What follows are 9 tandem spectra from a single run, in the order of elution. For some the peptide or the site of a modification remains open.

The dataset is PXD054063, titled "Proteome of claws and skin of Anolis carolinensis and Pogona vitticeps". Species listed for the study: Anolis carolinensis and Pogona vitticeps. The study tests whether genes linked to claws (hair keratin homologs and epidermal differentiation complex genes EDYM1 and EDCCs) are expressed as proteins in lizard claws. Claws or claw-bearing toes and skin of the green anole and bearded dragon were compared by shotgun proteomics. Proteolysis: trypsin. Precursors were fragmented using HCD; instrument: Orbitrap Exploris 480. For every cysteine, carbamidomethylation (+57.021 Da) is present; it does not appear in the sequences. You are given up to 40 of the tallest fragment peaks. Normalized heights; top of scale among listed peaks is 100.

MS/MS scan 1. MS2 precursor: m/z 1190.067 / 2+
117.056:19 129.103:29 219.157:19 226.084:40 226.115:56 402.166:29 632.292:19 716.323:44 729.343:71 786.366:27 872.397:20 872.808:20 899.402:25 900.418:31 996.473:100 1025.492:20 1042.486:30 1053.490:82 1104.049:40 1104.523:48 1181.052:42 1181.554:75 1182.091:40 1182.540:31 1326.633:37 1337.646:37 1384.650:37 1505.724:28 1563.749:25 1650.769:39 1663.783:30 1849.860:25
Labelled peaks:
* 996.47 = y10
* 1053.49 = y11
* 1181.55 = y12
* 729.34 = y7
* 716.32 = b8
* 1181.05 = parent-H2O++
* 1104.05 = y24++
* 1650.77 = b19
* 1326.63 = b15
* 1337.65 = y14
* 1663.78 = y18
* 1042.49 = b12
* 402.17 = b5
* 129.10 = y1-H2O
* 1505.72 = y16
* 786.37 = y8
* 1849.86 = y20
* 899.40 = y9
* 632.29 = y6
Potential peptides:
  GDTGAKGETGPAGVQGPP[Oxidation]GPP[Oxidation]GEEGK, probability 75%
  something else, probability 25%

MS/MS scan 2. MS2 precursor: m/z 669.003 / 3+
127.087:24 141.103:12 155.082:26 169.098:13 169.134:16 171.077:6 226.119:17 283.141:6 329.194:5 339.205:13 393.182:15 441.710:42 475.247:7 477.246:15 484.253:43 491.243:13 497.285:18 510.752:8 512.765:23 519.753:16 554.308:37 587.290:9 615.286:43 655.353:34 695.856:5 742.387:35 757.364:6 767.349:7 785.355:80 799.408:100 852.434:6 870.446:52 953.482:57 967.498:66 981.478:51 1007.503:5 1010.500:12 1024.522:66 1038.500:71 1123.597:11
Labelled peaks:
* 799.41 = y9
* 785.36 = b8
* 1038.50 = b11
* 1024.52 = y12
* 967.50 = y11
* 953.48 = a10
* 870.45 = y10
* 981.48 = b10
* 484.25 = y11++
* 615.29 = b6
* 441.71 = b9++
* 554.31 = y6
* 742.39 = y8
* 655.35 = y7
* 155.08 = int(GP)
* 127.09 = int(GP-CO)
* 512.77 = y12++
* 497.29 = y5
* 226.12 = int(GPA)
* 519.75 = b11++
* 393.18 = b8++
* 169.10 = int(PA)
* 491.24 = b10++
* 1010.50 = a11
* 141.10 = int(PA-CO)
* 1123.60 = y13
* 587.29 = a6
* 510.75 = b11-H2O++
* 475.25 = y11-H2O++
* 767.35 = b8-H2O
* 171.08 = int(P[Oxidation]G)
* 757.36 = a8
* 283.14 = int(GPAG)
* 852.43 = y10-H2O
* 695.86 = y16++
* 1007.50 = y12-NH3
* 329.19 = y3
Potential peptides:
  TGNRGEP[Oxidation]GPVGPAGSTGPAGPR, probability 75%
  something else, probability 25%

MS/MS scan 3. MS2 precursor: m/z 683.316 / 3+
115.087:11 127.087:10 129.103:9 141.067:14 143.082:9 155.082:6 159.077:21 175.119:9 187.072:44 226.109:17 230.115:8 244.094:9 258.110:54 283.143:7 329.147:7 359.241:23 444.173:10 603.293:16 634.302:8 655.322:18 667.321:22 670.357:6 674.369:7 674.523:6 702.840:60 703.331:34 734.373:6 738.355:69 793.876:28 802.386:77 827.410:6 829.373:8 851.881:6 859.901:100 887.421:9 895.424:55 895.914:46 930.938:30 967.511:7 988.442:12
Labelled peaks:
* 859.90 = y15++
* 802.39 = y14++
* 738.36 = y13++
* 702.84 = y12++
* 895.42 = y16++
* 258.11 = b3
* 187.07 = b2
* 930.94 = y17++
* 793.88 = y14-NH3++
* 359.24 = y3
* 667.32 = y11++
* 159.08 = a2
* 603.29 = y10++
* 988.44 = y18++
* 115.09 = int(AA-CO)
* 444.17 = b5
* 143.08 = int(AA)
* 244.09 = int(DQ)
* 175.12 = y1
* 634.30 = y5
* 230.12 = a3
* 329.15 = b4
Potential peptides:
  ADAADQAAQSARQECDIAR selected as M+1, probability 99%

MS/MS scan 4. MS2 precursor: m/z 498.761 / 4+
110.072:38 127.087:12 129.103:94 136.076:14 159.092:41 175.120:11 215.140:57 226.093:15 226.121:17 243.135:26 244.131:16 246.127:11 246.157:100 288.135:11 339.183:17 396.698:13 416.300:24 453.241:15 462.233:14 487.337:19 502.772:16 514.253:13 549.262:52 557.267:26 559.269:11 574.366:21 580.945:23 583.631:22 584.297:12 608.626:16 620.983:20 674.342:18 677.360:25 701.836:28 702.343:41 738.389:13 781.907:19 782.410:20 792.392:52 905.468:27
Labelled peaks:
* 246.16 = y2
* 215.14 = a2
* 549.26 = y5
* 792.39 = y7
* 159.09 = Imm-W
* 905.47 = y8
* 243.14 = b2
* 677.36 = y6
* 583.63 = y15+++
* 782.41 = y14++ iso1
* 781.91 = y14++
* 674.34 = y12++
* 339.18 = y6++
* 502.77 = y9++
* 244.13 = int(KD)
* 453.24 = y8++
* 462.23 = y4
* 396.70 = y7++
* 738.39 = y13++
* 175.12 = y1
Potential peptides:
  IEWSKDEVVIDKSTDAR selected as M+1, probability 99%

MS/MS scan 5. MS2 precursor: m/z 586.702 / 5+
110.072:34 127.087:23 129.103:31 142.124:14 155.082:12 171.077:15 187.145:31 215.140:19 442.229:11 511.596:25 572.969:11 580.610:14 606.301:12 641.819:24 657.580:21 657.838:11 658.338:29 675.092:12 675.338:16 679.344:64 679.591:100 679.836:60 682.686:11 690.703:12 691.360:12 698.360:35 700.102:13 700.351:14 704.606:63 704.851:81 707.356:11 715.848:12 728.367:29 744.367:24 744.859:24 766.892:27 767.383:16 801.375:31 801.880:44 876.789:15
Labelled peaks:
* 698.36 = y12++
* 110.07 = Imm-H
* 187.15 = a2
* 129.10 = y1-H2O
* 766.89 = y13++
* 511.60 = y13+++
* 641.82 = y11++
* 215.14 = b2
* 767.38 = b14++
* 606.30 = y10++
* 442.23 = y7++
* 682.69 = b19+++
* 572.97 = y15+++
Potential peptides:
  ITSSDNKHSLEIAHLAVNDRGIYSCK selected as M+1, probability 90%

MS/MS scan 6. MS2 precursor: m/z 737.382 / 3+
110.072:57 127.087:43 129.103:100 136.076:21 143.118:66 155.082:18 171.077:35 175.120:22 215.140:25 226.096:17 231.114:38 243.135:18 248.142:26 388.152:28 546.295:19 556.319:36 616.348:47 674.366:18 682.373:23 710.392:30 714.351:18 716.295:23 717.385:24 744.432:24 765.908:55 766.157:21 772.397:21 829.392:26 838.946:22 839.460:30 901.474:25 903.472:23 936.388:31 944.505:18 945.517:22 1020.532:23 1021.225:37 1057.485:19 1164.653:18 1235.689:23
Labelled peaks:
* 129.10 = y1-H2O
* 388.15 = b3-NH3
* 248.14 = a2
* 1235.69 = y10
* 716.30 = b6-H2O
* 682.37 = y11++
* 903.47 = y15++
* 838.95 = y14++
* 136.08 = Imm-Y
* 1164.65 = y9
Potential peptides:
  QFEEAELQANSNLVK[Carbamyl]YRK, probability 30%
  something else, probability 70%

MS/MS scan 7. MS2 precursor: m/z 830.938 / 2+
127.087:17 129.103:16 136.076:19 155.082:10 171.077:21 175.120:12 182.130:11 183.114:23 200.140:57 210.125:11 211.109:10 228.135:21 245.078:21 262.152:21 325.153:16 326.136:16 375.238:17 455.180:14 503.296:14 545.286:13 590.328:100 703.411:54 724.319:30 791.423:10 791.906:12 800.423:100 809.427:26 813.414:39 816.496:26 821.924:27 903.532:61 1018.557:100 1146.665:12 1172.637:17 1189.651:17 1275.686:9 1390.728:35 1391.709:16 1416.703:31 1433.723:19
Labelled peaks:
* 590.33 = y5
* 1018.56 = y9
* 903.53 = y8
* 200.14 = a2
* 703.41 = y6
* 1416.70 = y12-NH3
* 821.92 = parent-H2O++
* 816.50 = y7
* 262.15 = y2
* 245.08 = int(DE)
* 228.14 = b2
* 1433.72 = y12
* 1172.64 = y10-NH3
* 375.24 = y3
* 1189.65 = y10
* 325.15 = b3-H2O
* 326.14 = b3-NH3
* 455.18 = b4-NH3
* 503.30 = y4
* 175.12 = y1
* 210.13 = b2-H2O
* 211.11 = b2-NH3
Potential peptides:
  QVDEK[Carbamyl]DSLISQLSR, probability 90%

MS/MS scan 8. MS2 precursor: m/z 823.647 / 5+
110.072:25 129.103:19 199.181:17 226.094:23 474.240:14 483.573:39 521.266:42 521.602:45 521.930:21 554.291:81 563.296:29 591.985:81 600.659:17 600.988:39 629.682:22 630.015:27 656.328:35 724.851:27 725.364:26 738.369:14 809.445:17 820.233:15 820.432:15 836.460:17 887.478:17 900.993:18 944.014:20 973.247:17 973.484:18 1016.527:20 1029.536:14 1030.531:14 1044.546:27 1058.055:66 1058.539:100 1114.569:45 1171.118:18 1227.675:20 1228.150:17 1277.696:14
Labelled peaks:
* 554.29 = b15+++
* 591.99 = b16+++
* 1058.06 = y21++
* 1114.57 = y22++
* 521.60 = b14+++ iso1
* 521.27 = b14+++
* 483.57 = b13+++
* 656.33 = b12++
* 630.02 = b17+++ iso1
* 724.85 = b13++
* 110.07 = Imm-H
* 629.68 = b17+++
* 1227.68 = y24++
* 944.01 = b17++
* 129.10 = y1-H2O
* 1171.12 = y23++
* 887.48 = b16++
* 820.23 = parent-NH3^5
* 820.43 = parent-NH3^5 iso1
* 1029.54 = y20++
Potential peptides:
  SAGSRREDQVPQHLVLLLGGSS[Formyl]QDDIGRPATVLQTSGIK, probability 10%
  SAGSRREDQVPQHLVLLLGGS[Formyl]SQDDIGRPATVLQTSGIK, probability 10%
  SAGSRREDQVPQHLVLLLGGSSQDDIGRPATVLQTS[Formyl]GIK, probability 10%
  something else, probability 70%

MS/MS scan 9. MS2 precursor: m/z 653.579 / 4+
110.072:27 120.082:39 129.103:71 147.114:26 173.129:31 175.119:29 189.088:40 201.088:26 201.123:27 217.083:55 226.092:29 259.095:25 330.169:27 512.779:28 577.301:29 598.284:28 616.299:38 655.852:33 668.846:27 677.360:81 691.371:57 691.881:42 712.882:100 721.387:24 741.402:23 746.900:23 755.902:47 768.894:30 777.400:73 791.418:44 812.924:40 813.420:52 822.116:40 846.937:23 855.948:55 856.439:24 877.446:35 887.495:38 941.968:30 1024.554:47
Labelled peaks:
* 712.88 = y12++
* 677.36 = y11++
* 777.40 = y13++
* 217.08 = b2
* 813.42 = y14++ iso1
* 1024.55 = y8
* 812.92 = y14++
* 189.09 = a2
* 887.50 = y7
* 616.30 = b6
* 877.45 = y15++
* 173.13 = int(SL-CO)
* 768.89 = y13-NH3++
* 941.97 = y16++
* 175.12 = y1
* 577.30 = y9++
* 598.28 = b6-H2O
* 512.78 = y8++
* 201.12 = int(SL)
* 330.17 = b3
* 110.07 = Imm-H
* 668.85 = y11-NH3++
* 201.09 = int(EA)
* 259.10 = int(EE)
Potential peptides:
  SELQASLEEAEASLEHEEGK[Carbamyl]ILR, probability 80%
  something else, probability 20%